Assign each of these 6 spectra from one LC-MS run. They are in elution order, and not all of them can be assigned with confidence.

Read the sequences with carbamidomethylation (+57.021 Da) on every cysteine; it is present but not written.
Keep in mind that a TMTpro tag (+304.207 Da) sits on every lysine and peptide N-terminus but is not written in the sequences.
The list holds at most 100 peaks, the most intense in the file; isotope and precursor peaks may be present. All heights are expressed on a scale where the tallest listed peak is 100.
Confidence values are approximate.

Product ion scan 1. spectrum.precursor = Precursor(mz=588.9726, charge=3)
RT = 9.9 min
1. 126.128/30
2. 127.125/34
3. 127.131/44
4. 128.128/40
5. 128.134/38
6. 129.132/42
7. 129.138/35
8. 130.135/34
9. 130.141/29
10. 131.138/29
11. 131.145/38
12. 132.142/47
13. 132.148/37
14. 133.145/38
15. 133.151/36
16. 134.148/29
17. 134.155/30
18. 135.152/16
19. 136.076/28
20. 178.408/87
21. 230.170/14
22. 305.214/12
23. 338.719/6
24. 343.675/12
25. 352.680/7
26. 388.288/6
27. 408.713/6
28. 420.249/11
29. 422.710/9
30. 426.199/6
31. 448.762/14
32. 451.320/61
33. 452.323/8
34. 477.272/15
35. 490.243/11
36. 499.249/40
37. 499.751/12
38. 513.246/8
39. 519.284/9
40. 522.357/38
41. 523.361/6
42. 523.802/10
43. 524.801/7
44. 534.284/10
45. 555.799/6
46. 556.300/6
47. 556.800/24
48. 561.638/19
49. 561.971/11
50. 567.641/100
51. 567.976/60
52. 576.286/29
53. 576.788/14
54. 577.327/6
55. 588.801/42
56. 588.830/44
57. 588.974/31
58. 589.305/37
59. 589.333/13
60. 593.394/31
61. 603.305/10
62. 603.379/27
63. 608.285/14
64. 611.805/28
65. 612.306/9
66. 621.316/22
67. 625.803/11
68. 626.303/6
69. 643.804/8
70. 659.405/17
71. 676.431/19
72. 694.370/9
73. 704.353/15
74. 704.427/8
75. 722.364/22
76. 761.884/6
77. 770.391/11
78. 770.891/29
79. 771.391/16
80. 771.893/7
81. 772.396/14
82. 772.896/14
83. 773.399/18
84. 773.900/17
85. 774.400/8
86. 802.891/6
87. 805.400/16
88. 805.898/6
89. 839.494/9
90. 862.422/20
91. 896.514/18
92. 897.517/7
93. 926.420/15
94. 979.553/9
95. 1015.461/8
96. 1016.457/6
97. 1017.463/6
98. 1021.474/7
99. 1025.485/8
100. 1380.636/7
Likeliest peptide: no confident match

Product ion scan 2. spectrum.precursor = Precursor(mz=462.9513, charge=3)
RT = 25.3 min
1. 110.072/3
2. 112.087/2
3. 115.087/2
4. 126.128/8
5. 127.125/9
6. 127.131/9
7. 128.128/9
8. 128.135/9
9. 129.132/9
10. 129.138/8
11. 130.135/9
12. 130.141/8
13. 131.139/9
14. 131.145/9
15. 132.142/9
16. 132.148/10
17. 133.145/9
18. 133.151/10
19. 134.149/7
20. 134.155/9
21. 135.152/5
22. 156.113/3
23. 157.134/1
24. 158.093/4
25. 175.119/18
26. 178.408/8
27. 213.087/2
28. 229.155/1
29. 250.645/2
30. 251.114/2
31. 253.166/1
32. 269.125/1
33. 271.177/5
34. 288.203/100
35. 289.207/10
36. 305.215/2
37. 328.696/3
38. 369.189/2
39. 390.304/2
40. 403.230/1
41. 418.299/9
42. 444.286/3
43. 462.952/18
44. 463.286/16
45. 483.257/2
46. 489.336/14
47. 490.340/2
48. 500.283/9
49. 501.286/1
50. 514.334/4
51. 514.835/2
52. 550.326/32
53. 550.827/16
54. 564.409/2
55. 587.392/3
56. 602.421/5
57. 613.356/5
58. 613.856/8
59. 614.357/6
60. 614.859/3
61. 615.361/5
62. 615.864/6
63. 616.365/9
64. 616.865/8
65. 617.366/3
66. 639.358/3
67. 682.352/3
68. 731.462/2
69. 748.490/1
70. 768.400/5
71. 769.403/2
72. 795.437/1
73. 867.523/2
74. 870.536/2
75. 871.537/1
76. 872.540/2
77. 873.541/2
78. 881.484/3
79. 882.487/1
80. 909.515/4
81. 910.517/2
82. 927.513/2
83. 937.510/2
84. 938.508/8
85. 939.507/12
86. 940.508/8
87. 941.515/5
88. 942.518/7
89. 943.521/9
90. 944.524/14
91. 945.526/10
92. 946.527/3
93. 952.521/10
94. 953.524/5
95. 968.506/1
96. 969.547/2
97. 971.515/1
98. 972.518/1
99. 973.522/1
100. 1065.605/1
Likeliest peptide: IALERPDLR
Probability correct: 0.99
Mods: only the fixed ones
Precursor error: +0.4 ppm
From protein: 26S proteasome non-ATPase regulatory subunit 6 (PSMD6, Q15008)
Peak labels: 175.119 y1, 288.203 y2, 403.230 y3, 500.283 y4, 250.645 y4++, 328.696 y5++, 969.547 y8, 418.299 b1, 489.336 b2, 602.421 b3, 731.462 b4, 444.286 b5++, 550.326 b7++, 158.093 y1-NH3, 271.177 y2-NH3, 483.257 y4-NH3, 639.358 y5-NH3, 768.400 y6-NH3, 881.484 y7-NH3, 952.521 y8-NH3, 870.536 b5-NH3, 390.304 a1, 462.952 parent+++, 213.087 internal-PD, 369.189 internal-RPD, 112.087 immonium R-NH3, 305.215 tag ion, 126.128 reporter, 127.125 reporter, 127.131 reporter, 128.128 reporter, 128.135 reporter, 129.132 reporter, 129.138 reporter, 130.135 reporter, 130.141 reporter, 131.139 reporter, 131.145 reporter, 132.142 reporter, 132.148 reporter, 133.145 reporter, 133.151 reporter, 134.149 reporter, 134.155 reporter, 135.152 reporter, 289.207 y2 isotope, 463.286 parent+++ isotope, 490.340 b2 isotope, 501.286 y4 isotope, 550.827 b7++ isotope, 769.403 y6-NH3 isotope, 871.537 b5-NH3 isotope, 882.487 y7-NH3 isotope, 953.524 y8-NH3 isotope

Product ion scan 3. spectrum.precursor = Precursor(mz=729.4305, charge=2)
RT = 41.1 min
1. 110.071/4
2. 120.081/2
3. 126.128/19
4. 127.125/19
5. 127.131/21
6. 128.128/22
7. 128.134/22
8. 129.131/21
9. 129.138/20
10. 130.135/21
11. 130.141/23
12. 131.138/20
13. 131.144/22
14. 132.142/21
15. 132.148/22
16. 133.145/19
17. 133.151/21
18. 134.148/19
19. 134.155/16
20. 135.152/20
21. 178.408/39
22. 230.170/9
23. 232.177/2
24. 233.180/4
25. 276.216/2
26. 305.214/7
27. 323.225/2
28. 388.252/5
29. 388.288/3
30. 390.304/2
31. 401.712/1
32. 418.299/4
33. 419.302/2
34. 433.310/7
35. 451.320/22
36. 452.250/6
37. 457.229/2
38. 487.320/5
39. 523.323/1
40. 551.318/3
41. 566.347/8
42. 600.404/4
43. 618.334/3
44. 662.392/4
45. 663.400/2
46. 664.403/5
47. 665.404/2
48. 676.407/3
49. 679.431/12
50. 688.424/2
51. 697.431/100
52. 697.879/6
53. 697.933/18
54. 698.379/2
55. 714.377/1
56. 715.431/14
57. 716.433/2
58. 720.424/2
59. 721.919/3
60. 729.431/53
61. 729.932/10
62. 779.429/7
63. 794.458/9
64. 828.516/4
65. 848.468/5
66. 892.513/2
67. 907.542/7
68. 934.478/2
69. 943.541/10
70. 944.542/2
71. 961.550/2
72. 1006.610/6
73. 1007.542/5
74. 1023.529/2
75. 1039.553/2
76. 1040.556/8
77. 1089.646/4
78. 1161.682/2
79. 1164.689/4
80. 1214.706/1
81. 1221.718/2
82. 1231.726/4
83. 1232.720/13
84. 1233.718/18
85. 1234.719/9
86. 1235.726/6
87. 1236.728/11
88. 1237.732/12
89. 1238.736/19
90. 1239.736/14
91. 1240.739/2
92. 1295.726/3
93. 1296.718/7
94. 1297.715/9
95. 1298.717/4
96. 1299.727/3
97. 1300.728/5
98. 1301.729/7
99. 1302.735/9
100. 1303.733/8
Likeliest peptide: M[Oxidation]VLDIDK
Probability correct: 0.99
Mods: oxidation on M1
Precursor error: +0.5 ppm
Peak labels: 451.320 y1, 566.347 y2, 679.431 y3, 794.458 y4, 907.542 y5, 1006.610 y6, 452.250 b1, 551.318 b2, 664.403 b3, 779.429 b4, 892.513 b5, 1007.542 b6, 433.310 y1-H2O, 487.320 b2-CH4SO, 600.404 b3-CH4SO, 715.431 b4-CH4SO, 828.516 b5-CH4SO, 943.541 b6-CH4SO, 523.323 a2, 697.431 parent-CH4SO++, 720.424 parent-H2O++, 729.431 parent++, 305.214 tag ion, 126.128 reporter, 127.125 reporter, 127.131 reporter, 128.128 reporter, 128.134 reporter, 129.131 reporter, 129.138 reporter, 130.135 reporter, 130.141 reporter, 131.138 reporter, 131.144 reporter, 132.142 reporter, 132.148 reporter, 133.145 reporter, 133.151 reporter, 134.148 reporter, 134.155 reporter, 135.152 reporter, 665.404 b3 isotope, 697.933 parent-CH4SO++ isotope, 716.433 b4-CH4SO isotope, 729.932 parent++ isotope, 944.542 b6-CH4SO isotope

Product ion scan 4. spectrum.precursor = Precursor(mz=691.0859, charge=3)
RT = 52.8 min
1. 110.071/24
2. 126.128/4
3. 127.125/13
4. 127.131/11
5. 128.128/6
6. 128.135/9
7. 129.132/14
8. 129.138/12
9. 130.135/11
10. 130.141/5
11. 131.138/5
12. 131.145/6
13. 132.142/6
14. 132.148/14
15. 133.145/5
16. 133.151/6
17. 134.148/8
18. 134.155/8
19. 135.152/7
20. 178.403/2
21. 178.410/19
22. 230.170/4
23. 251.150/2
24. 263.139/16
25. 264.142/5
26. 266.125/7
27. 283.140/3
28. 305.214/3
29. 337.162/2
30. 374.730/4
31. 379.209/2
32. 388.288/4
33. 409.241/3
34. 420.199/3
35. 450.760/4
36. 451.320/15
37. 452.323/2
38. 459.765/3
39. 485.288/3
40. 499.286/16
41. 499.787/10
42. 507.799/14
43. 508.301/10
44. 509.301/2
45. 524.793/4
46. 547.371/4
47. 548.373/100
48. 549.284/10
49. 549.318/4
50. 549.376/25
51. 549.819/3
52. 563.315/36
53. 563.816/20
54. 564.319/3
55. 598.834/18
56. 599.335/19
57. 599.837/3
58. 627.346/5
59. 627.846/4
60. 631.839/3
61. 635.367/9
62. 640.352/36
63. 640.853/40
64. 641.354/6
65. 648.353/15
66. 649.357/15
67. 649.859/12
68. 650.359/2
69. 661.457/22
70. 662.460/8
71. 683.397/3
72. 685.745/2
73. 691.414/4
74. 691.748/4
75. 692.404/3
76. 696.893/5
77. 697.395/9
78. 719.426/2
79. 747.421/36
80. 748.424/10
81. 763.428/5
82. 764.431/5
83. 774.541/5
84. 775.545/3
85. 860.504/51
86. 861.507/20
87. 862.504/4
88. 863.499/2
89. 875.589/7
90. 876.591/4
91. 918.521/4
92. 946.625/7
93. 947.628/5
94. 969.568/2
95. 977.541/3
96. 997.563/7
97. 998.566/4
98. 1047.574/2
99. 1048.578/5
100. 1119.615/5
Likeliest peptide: EDVVLHQATILPK
Probability correct: 0.99
Mods: only the fixed ones
Precursor error: +1.2 ppm
From protein: Fatty acid synthase (FASN, P49327)
Peak labels: 451.320 y1, 548.373 y2, 661.457 y3, 774.541 y4, 875.589 y5, 946.625 y6, 549.284 b2, 648.353 b3, 747.421 b4, 860.504 b5, 997.563 b6, 499.286 b6++, 563.315 b7++, 598.834 b8++, 649.357 b9++, 640.352 b9-H2O++, 696.893 b10-H2O++, 719.426 a4, 969.568 a6, 251.150 internal-LH, 266.125 internal-HQ, 337.162 internal-HQA, 379.209 internal-LHQ, 110.071 immonium H, 305.214 tag ion, 126.128 reporter, 127.125 reporter, 127.131 reporter, 128.128 reporter, 128.135 reporter, 129.132 reporter, 129.138 reporter, 130.135 reporter, 130.141 reporter, 131.138 reporter, 131.145 reporter, 132.142 reporter, 132.148 reporter, 133.145 reporter, 133.151 reporter, 134.148 reporter, 134.155 reporter, 135.152 reporter, 452.323 y1 isotope, 499.787 b6++ isotope, 549.376 y2 isotope, 563.816 b7++ isotope, 564.319 b7++ 2nd isotope, 599.335 b8++ isotope, 599.837 b8++ 2nd isotope, 640.853 b9-H2O++ isotope, 641.354 b9-H2O++ 2nd isotope, 649.859 b9++ isotope, 650.359 b9++ 2nd isotope, 662.460 y3 isotope, 697.395 b10-H2O++ isotope, 748.424 b4 isotope, 775.545 y4 isotope, 861.507 b5 isotope, 862.504 b5 2nd isotope, 876.591 y5 isotope, 947.628 y6 isotope, 998.566 b6 isotope

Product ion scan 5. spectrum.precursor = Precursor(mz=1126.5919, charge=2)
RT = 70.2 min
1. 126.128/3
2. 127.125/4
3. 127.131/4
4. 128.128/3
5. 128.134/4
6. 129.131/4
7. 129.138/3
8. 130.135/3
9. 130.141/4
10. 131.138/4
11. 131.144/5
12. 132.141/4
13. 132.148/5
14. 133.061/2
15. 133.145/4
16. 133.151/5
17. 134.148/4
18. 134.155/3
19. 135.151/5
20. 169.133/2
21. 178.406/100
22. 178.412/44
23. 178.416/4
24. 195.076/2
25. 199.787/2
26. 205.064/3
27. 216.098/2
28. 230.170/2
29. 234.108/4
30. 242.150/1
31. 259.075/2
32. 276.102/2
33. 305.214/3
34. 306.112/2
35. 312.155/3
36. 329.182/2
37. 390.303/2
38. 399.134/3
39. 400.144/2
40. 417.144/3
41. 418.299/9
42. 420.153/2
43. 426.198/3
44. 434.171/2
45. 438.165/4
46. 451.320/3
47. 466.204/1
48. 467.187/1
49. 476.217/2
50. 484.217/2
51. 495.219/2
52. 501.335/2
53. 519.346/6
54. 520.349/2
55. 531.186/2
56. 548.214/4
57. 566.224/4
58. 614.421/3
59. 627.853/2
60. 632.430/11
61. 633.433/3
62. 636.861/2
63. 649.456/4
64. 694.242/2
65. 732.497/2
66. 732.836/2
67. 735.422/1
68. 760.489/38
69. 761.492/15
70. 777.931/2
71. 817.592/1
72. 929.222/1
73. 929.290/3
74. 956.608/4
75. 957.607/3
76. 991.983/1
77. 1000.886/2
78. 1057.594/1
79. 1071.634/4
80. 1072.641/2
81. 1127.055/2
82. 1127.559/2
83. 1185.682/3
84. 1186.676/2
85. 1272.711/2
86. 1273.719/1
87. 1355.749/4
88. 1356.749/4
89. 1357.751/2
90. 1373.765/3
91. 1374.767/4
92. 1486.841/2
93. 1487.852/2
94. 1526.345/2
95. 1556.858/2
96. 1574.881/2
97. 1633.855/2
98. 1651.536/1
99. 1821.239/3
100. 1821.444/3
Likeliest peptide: LTLQPVDNSTISLQM[Oxidation]GTN
Probability correct: 0.99
Mods: oxidation on M15
Precursor error: +0.1 ppm
From protein: Calponin-3 (CNN3, Q15417)
Peak labels: 234.108 y2, 438.165 y4, 566.224 y5, 418.299 b1, 519.346 b2, 632.430 b3, 760.489 b4, 956.608 b6, 1071.634 b7, 1185.682 b8, 1272.711 b9, 1373.765 b10, 1486.841 b11, 216.098 y2-H2O, 420.153 y4-H2O, 548.214 y5-H2O, 501.335 b2-H2O, 614.421 b3-H2O, 1355.749 b10-H2O, 1556.858 b12-NH3, 390.303 a1, 732.497 a4, 306.112 internal-M[Oxidation]GT, 312.155 internal-PVD, 329.182 internal-SLQ, 426.198 internal-PVDN, 434.171 internal-QM[Oxidation]GT, 476.217 internal-SLQM[Oxidation], 305.214 tag ion, 126.128 reporter, 127.125 reporter, 127.131 reporter, 128.128 reporter, 128.134 reporter, 129.131 reporter, 129.138 reporter, 130.135 reporter, 130.141 reporter, 131.138 reporter, 131.144 reporter, 132.141 reporter, 132.148 reporter, 133.145 reporter, 133.151 reporter, 134.148 reporter, 134.155 reporter, 135.151 reporter, 520.349 b2 isotope, 633.433 b3 isotope, 761.492 b4 isotope, 957.607 b6 isotope, 1072.641 b7 isotope, 1186.676 b8 isotope, 1273.719 b9 isotope, 1356.749 b10-H2O isotope, 1357.751 b10-H2O 2nd isotope, 1374.767 b10 isotope, 1487.852 b11 isotope

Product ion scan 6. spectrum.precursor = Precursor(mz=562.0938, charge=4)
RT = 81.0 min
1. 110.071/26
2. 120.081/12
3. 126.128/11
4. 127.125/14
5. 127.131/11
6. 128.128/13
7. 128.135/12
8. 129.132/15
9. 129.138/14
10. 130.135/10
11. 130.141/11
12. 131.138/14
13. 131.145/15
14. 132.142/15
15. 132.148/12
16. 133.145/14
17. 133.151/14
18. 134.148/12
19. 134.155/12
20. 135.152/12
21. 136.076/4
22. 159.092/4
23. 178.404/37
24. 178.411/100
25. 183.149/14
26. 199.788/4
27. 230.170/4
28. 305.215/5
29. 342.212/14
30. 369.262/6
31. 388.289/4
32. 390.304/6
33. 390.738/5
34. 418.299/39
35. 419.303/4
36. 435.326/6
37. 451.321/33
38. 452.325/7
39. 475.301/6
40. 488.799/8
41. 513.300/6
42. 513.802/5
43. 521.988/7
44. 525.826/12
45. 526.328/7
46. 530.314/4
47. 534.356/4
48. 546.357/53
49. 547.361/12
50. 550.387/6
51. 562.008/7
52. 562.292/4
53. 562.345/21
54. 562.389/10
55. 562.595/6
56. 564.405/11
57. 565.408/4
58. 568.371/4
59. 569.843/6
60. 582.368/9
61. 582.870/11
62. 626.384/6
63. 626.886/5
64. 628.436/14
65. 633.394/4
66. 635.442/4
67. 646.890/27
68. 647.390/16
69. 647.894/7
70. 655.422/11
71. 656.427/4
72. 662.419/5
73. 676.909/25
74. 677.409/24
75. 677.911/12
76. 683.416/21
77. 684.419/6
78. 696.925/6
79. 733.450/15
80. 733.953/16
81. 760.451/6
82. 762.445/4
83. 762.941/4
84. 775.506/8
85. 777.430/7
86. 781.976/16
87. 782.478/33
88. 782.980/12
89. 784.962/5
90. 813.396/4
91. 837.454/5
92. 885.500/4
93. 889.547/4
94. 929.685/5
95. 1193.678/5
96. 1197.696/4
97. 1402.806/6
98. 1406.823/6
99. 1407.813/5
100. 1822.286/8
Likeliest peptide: LQHPLTILPIDQVK plus a sodium ion in place of a proton (+21.982 Da), site not determined
Probability correct: 0.90
From protein: Protein sprouty homolog 4 (SPRY4, Q9C004)
Peak labels: 451.321 y1, 550.387 y2, 513.300 y6++, 569.843 y7++, 626.384 y8++, 676.909 y9++, 733.450 y10++, 781.976 y11++, 418.299 b1, 546.357 b2, 683.416 b3, 342.212 b3++, 390.738 b4++, 488.799 b6-H2O++, 390.304 a1, 655.422 a3, 110.071 immonium H, 305.215 tag ion, 126.128 reporter, 127.125 reporter, 127.131 reporter, 128.128 reporter, 128.135 reporter, 129.132 reporter, 129.138 reporter, 130.135 reporter, 130.141 reporter, 131.138 reporter, 131.145 reporter, 132.142 reporter, 132.148 reporter, 133.145 reporter, 133.151 reporter, 134.148 reporter, 134.155 reporter, 135.152 reporter, 419.303 b1 isotope, 452.325 y1 isotope, 513.802 y6++ isotope, 547.361 b2 isotope, 626.886 y8++ isotope, 656.427 a3 isotope, 677.409 y9++ isotope, 677.911 y9++ 2nd isotope, 684.419 b3 isotope, 733.953 y10++ isotope

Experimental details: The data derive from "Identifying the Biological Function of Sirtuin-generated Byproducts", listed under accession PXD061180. The sample material stems from Homo sapiens. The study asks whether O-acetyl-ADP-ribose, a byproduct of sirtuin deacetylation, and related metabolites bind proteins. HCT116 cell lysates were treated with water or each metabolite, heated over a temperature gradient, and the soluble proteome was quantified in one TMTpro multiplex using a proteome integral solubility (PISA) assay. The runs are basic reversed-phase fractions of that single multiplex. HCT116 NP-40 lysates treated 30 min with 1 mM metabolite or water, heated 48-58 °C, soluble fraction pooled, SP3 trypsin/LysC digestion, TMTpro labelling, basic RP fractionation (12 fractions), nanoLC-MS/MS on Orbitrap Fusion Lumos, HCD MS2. Digestion protease: trypsin. Instrument: Orbitrap Fusion Lumos (fragmentation by HCD).